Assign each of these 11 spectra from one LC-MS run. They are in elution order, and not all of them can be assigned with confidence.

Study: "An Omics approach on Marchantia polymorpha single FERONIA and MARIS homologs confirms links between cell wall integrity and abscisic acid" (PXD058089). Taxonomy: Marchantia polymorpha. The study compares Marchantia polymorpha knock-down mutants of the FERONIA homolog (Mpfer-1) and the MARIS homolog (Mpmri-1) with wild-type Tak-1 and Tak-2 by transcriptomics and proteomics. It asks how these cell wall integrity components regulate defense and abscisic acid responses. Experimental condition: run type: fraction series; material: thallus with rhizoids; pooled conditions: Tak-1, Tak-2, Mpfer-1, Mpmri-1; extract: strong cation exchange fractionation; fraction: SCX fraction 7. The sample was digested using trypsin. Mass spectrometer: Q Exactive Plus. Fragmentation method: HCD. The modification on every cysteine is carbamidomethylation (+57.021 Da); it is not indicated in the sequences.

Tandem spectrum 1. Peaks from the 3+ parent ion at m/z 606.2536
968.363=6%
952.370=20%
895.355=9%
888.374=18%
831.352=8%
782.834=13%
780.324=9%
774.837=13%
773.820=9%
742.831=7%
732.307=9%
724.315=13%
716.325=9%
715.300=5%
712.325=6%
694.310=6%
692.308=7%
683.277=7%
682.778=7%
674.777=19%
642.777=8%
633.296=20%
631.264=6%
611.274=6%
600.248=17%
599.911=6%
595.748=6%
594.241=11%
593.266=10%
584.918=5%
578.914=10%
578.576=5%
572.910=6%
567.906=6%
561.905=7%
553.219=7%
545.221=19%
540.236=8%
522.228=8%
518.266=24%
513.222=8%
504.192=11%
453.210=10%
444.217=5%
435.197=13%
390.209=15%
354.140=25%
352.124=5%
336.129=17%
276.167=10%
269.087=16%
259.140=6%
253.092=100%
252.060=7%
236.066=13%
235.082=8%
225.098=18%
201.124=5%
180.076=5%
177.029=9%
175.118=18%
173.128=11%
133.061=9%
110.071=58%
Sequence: DHTVSATHGDM[Dioxidation]DQNTR, probability 85%
Peak assignments: b2 (253.09), imm H (110.07), b3 (354.14), y4 (518.27), y5 (633.30), a2 (225.10), y1 (175.12), parent-H2O 3+ (600.25), b3-H2O (336.13), y3 (390.21), b4-H2O (435.20), y14 2+ (782.83), TV-CO internal (173.13), b4 (453.21), y2 (276.17), b6-H2O (593.27), y13 2+ (732.31), b5 (540.24), b2-H2O (235.08), b5-H2O (522.23), y12 2+ isotope (683.28), y12 2+ (682.78), y9 2+ (553.22), b6 (611.27), b7-H2O (694.31), y8 (968.36), y2-NH3 (259.14), b7 (712.33), TV internal (201.12)

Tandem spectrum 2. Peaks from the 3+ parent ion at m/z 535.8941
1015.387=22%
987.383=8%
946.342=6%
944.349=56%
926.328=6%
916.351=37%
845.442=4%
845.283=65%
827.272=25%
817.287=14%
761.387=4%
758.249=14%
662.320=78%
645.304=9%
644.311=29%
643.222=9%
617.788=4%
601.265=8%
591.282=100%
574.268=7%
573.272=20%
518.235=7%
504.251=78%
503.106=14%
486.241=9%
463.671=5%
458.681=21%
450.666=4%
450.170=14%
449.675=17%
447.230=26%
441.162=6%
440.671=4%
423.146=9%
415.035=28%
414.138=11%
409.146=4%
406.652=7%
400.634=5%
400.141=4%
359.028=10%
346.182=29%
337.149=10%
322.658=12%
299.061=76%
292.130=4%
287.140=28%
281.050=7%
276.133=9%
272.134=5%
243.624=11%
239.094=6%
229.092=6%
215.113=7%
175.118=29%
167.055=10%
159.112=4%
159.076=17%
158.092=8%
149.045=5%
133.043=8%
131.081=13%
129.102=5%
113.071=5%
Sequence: N[Ammonia-loss]GGCDRDSVASGTGNR, probability 70%
Peak assignments: y6 (591.28), y7 (662.32), y5 (504.25), b8 (845.28), b9 (944.35), a9 (916.35), y7-H2O (644.31), y3 (346.18), y1 (175.12), y6-H2O 2+ (287.14), y4 (447.23), b8-H2O (827.27), b10 (1015.39), y6-H2O (573.27), AS internal (159.08), a8 (817.29), b7 (758.25), AS-CO internal (131.08), y7-H2O 2+ (322.66), b8-H2O 2+ (414.14), y5-H2O 2+ (243.62), b8 2+ (423.15), y5-H2O (486.24), b6 (643.22), imm C(cam) (133.04), y1-NH3 (158.09), y4-H2O 2+ (215.11), b9-H2O 2+ (463.67), y2-NH3 (272.13), y12 2+ (617.79), y8 (761.39)

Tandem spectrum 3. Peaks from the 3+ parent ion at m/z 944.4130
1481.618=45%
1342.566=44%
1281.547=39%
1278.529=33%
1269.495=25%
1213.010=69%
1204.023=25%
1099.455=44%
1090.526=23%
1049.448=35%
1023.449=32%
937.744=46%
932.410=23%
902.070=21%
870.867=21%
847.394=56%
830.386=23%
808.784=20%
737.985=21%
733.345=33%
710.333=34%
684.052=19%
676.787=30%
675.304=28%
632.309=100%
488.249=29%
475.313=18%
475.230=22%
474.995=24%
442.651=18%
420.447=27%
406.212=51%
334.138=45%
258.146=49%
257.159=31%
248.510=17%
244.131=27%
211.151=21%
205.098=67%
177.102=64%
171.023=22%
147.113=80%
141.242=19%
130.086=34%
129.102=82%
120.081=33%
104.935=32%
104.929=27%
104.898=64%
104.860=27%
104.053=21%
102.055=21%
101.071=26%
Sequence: GFEYGRPTDEEAEEEDKNTPEMQK isolated at M+2, probability 99%
Peak assignments: y5 (632.31), y1-H2O (129.10), y1 (147.11), b2 (205.10), a2 (177.10), y7 (847.39), y3 (406.21), y2-NH3 (258.15), parent-H2O 3+ (937.74), b13 (1481.62), b3 (334.14), b19 2+ (1099.46), b11 (1281.55), b6 (710.33), y1-NH3 (130.09), y6 (733.35), imm F (120.08), b9 (1023.45), y2-H2O (257.16), b12 2+ (676.79), y8 2+ (488.25), DK internal (244.13), imm Q (101.07), b22-NH3 2+ (1269.50), y9 (1090.53), y7-NH3 (830.39), imm E (102.06), imm M (104.05)

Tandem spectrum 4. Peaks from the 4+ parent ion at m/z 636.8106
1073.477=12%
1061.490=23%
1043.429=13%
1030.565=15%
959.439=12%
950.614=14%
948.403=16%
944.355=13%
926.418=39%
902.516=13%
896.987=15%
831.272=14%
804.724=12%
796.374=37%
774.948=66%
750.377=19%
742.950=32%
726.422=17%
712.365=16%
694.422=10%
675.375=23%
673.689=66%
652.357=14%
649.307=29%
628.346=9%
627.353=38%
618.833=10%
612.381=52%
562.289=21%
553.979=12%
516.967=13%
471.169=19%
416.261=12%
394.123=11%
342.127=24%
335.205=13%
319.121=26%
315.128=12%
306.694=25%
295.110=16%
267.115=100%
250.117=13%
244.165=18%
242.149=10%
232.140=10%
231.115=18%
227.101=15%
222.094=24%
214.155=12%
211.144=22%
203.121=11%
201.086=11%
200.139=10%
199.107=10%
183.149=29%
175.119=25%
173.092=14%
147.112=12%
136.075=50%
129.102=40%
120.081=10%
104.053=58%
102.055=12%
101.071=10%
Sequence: MYDDPEDEPPM[Oxidation]KEPLKPVAAVR isolated at M+1, probability 85%
Peak assignments: a2 (267.12), y18 3+ (673.69), y14 2+ (774.95), imm M (104.05), y6 (612.38), imm Y (136.08), y14-CH4SO 2+ (742.95), PL-CO internal (183.15), y6 2+ (306.69), y1 (175.12), DPE internal (342.13), PL internal (211.14), PEDE internal (471.17), y20 3+ (750.38), y13 2+ (726.42), PM[Oxidation]KEPL internal (712.37), b2 (295.11), y16 2+ (896.99), PE internal (227.10), y9 (950.61), y14 3+ (516.97), y21 3+ (804.72), y4 (416.26), imm E (102.06), YDD internal (394.12), y13-CH4SO 2+ (694.42), VAA internal (242.15), PE-CO internal (199.11)

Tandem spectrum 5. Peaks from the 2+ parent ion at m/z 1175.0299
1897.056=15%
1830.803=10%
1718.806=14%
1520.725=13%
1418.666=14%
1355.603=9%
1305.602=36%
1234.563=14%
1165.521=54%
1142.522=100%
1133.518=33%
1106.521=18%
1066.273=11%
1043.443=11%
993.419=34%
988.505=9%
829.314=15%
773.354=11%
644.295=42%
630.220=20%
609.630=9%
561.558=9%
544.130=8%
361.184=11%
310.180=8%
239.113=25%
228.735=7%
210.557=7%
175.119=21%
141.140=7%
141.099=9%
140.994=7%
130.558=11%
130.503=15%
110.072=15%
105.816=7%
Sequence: HTEM[Oxidation]DAQTIAQLGYEGPEGER isolated at M+1, probability 99%
Peak assignments: parent-CH4SO 2+ (1142.52), parent-H2O 2+ (1165.52), y6 (644.30), y12 (1305.60), y9 (993.42), b2 (239.11), y1 (175.12), b5 (630.22), y10 (1106.52), imm H (110.07), b7 (829.31), y16 (1718.81), y13 (1418.67), y11 (1234.56), y3 (361.18), y7 (773.35), b9 (1043.44), b12 (1355.60)

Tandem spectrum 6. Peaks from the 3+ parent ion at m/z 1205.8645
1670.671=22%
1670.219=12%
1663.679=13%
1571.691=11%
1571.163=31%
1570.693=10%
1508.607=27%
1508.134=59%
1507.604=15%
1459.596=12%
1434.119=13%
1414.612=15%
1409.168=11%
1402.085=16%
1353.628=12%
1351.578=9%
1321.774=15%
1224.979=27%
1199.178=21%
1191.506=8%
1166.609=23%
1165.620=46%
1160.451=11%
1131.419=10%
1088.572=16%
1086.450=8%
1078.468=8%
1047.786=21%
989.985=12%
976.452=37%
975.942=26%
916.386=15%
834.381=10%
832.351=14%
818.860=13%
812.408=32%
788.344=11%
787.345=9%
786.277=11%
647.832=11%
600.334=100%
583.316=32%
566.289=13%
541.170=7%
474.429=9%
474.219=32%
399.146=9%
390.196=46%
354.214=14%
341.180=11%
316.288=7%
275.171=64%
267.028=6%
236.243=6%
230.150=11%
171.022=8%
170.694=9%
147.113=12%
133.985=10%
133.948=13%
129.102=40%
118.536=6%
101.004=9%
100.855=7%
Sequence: TKEDPTDEHYGWGFPADDEEEPGAKPDPLN[Deamidated]GAK isolated at M+2, probability 90%
Peak assignments: y6 (600.33), y3 (275.17), y4 (390.20), y12 (1165.62), y1-H2O (129.10), y19 2+ isotope (976.45), b4 (474.22), y8 (812.41), y12 2+ (583.32), b21 2+ (1224.98), y19 2+ (975.94), parent-H2O 3+ (1199.18), b27 2+ (1507.60), b8 (916.39), PGAK internal (354.21), b14 2+ (832.35), b14 (1663.68), PGAKPD internal (566.29), y1 (147.11), b30 2+ (1670.22), b12 (1459.60), y13 2+ (647.83), b7 isotope (788.34), b2 (230.15), b20 2+ (1160.45), b3-H2O (341.18), y29 2+ (1570.69), y16 2+ (834.38), b7 (787.35), PADD internal (399.15)

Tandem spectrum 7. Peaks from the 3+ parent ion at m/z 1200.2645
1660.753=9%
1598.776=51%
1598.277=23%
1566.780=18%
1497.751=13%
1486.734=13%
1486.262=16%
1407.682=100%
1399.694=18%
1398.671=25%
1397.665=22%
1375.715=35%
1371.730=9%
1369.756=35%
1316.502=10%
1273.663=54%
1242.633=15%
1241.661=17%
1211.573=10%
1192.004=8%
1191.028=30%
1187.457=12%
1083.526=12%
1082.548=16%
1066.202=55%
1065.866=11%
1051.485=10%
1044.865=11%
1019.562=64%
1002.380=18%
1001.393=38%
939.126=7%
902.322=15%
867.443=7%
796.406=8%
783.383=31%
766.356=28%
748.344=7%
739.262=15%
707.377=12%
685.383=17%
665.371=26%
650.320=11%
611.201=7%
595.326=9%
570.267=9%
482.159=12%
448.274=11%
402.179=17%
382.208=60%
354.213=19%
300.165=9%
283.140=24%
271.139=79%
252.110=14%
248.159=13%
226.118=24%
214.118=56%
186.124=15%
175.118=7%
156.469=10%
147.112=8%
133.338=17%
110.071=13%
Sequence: NVGMPQGVPGN[Deamidated]PPLGQHGQSM[Oxidation]QPGPVPGSLPAGPPAR isolated at M+1, probability 55%; NVGMPQGVPGNPPLGQHGQSM[Oxidation]QPGPVPGSLPAGPPAR isolated at M+2, probability 10%; NVGMPQGVPGNPPLGQ[Deamidated]HGQSM[Oxidation]QPGPVPGSLPAGPPAR isolated at M+1, probability 10%; NVGMPQGVPGNPPLGQHGQSM[Oxidation]Q[Deamidated]PGPVPGSLPAGPPAR isolated at M+1, probability 5%
Peak assignments (top candidate): b3 (271.14), y11 (1019.56), PQGV internal (382.21), b2 (214.12), y15 (1369.76), b8 (783.38), b8-NH3 (766.36), y7 (665.37), b15-H2O (1398.67), PQG internal (283.14), PQ internal (226.12), b4 (402.18), y15 2+ (685.38), y22-H2O 2+ (1082.55), a2 (186.12), imm H (110.07), y1 (175.12)

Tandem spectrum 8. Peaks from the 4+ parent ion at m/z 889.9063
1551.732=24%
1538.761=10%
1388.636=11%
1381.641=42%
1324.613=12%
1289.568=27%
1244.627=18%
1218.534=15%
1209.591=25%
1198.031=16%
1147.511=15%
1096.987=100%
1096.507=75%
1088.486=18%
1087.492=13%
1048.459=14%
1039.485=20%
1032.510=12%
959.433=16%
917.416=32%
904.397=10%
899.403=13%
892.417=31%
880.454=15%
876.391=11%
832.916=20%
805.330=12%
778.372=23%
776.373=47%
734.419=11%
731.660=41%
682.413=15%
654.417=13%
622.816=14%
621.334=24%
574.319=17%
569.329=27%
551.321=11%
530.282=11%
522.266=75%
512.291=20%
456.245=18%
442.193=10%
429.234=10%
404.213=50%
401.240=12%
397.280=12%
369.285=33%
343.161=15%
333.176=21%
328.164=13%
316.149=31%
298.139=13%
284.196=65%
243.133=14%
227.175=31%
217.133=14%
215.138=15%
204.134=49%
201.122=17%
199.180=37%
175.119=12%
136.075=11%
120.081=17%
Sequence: LSDLTGTDNPFTTPGSAEAEYVAMQNSMDHVTR isolated at M+1, probability 99%
Peak assignments: y20 2+ (1096.99), y20 3+ (731.66), b9 (917.42), b3 (316.15), y11 (1289.57), y4 (512.29), y9 isotope (1088.49), imm F (120.08), b2 (201.12), y8 (959.43), y22 2+ (1198.03), TPGS internal (343.16), y21 2+ (1147.51), y10 (1218.53), y19 2+ (1048.46), y9 (1087.49), b9-H2O (899.40), b3-H2O (298.14), y1 (175.12), a4 (401.24), y12 (1388.64), y15 2+ (876.39), imm Y (136.08), b5 (530.28), PGSAE internal (442.19), b4 (429.23)

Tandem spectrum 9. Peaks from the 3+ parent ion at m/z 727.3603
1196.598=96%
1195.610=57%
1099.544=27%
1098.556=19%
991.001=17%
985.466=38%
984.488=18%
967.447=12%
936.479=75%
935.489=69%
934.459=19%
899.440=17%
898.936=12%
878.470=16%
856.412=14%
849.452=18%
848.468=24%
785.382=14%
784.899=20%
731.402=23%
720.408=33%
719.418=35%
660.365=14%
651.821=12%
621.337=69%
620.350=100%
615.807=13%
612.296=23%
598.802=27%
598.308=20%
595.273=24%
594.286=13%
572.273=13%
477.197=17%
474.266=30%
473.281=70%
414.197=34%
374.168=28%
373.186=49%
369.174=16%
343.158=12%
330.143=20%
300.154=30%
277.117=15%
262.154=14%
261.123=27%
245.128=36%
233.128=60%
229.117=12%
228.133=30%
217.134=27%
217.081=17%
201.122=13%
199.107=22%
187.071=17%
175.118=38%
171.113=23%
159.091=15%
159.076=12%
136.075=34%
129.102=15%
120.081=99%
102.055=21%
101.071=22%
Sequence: ADLNPTPFQ[Deamidated]PYSEVFGLQR, probability 55%; ADLNPTPFQPYSEVFGLQ[Deamidated]R, probability 35%
Peak assignments (top candidate): y5 (620.35), imm F (120.08), y4 (473.28), y8 (935.49), PY-CO internal (233.13), y10 (1195.61), y1 (175.12), b9 (985.47), PF internal (245.13), y6 (719.42), imm Y (136.08), b4 (414.20), b3 (300.15), LN internal (228.13), PFQ[Deamidated] internal (374.17), PF-CO internal (217.13), PY internal (261.12), y7 (848.47), b6-NH3 (595.27), b6 (612.30), GL internal (171.11), imm Q (101.07), PT internal (199.11), imm E (102.06), y10 2+ (598.31), y9 (1098.56), SE internal (217.08), Q[Deamidated]PYS internal (477.20), b2 (187.07), FQ[Deamidated] internal (277.12), b8 (856.41), DL-CO internal (201.12), PTPFQ[Deamidated] internal (572.27), b6-H2O (594.29), a2 (159.08), DLN internal (343.16), DL internal (229.12), b9-H2O (967.45)

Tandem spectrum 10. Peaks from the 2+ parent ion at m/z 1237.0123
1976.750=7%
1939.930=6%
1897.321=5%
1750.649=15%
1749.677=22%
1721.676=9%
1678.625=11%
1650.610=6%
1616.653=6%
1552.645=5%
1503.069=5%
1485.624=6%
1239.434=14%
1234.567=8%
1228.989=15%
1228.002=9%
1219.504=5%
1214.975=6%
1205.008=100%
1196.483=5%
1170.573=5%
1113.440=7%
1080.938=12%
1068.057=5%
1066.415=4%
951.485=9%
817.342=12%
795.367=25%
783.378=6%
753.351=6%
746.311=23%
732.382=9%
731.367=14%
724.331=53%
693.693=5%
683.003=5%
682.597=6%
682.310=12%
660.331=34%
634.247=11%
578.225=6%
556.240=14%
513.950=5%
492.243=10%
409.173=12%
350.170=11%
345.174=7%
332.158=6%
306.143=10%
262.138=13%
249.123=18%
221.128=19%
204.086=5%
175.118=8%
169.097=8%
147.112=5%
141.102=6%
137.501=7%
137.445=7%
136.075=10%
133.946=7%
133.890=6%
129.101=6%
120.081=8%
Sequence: TFTFDNMMNDYYIAPAFM[Oxidation]DK with a sodium ion in place of a proton (+21.982 Da); the site is not settled, probability 90%
Peak assignments: parent-CH4SO 2+ (1205.01), y6 (724.33), y6-CH4SO (660.33), y7 (795.37), b14 (1749.68), a2 (221.13), b2 (249.12), y4 (556.24), b10 (1239.43), y7-CH4SO (731.37), y2 (262.14), y3 (409.17), b3 (350.17), b13 (1678.63), imm Y (136.08), y4-CH4SO (492.24), parent-H2O 2+ (1228.00), a14 (1721.68), y10 (1234.57), imm F (120.08), y3-CH4SO (345.17), y16 (1976.75), b3-H2O (332.16), y1-H2O (129.10), y13 (1616.65), PAFM[Oxidation]D internal (578.23), y12 (1485.62), y1 (147.11), y10-CH4SO (1170.57)

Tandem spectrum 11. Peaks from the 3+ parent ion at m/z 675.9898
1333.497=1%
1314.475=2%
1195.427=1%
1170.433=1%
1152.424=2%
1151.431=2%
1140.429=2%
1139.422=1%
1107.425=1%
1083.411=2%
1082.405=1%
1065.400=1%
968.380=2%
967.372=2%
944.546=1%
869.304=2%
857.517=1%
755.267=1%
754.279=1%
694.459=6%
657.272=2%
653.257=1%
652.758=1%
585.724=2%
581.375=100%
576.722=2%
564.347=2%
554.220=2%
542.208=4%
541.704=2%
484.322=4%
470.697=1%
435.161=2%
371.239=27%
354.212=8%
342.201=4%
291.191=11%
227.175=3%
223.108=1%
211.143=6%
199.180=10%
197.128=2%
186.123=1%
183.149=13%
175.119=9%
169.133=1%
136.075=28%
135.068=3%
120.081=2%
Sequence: ILDLMDNVDSYIPIPVR with an iron(III) ion in place of three protons (+52.911 Da); the site is not settled, probability 90%
Peak assignments: y5 (581.38), imm Y (136.08), y3 (371.24), IP-CO internal (183.15), y5 2+ (291.19), a2 (199.18), y1 (175.12), y3-NH3 (354.21), y6 (694.46), IP internal (211.14), b3 (342.20), y4 (484.32), b2 (227.18), PV internal (197.13), y5-NH3 (564.35), b10-H2O (1151.43), b8 isotope (968.38), b8 (967.37), b11-H2O (1314.48), y8 (944.55), PV-CO internal (169.13), y7 (857.52), b9 (1082.41), y3 2+ (186.12)